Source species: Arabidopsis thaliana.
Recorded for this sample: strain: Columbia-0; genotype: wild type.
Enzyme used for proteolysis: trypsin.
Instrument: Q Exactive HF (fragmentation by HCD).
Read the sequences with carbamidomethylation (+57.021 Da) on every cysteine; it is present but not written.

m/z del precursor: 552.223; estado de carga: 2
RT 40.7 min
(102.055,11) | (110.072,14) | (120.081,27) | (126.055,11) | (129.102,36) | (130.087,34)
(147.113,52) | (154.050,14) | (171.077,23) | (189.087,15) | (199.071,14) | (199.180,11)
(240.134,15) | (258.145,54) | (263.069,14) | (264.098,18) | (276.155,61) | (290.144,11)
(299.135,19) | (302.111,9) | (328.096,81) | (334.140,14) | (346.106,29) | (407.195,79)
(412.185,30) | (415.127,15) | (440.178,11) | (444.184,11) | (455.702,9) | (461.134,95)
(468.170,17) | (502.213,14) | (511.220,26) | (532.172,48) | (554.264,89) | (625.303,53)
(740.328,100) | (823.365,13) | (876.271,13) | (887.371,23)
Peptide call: ESM(ox)DAFMEK, 0.99
PTMs: oxidation on M3 | Formula: C45H70N10O18S2 | Backbone bonds with an ion: 7 of 8 | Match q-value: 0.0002 | Precursor neutral mass: 1102.431 Da | Order not shown by the fragments: E1-S2
Peak assignments: 102.055 a1 | 120.081 imm F | 129.102 y1-H2O | 130.087 y1-NH3 | 147.113 y1 | 189.087 a2 | 199.071 b2-H2O | 258.145 y2-H2O | 263.069 M(ox)D internal | 276.155 y2 | 334.140 DAF internal | 346.106 b3-H2O | 407.195 y3 | 412.185 y7-CH4SO²⁺ | 444.184 y7²⁺ | 461.134 b4-H2O | 532.172 b5-H2O | 554.264 y4 | 625.303 y5 | 740.328 y6 | 823.365 y7-CH4SO | 887.371 y7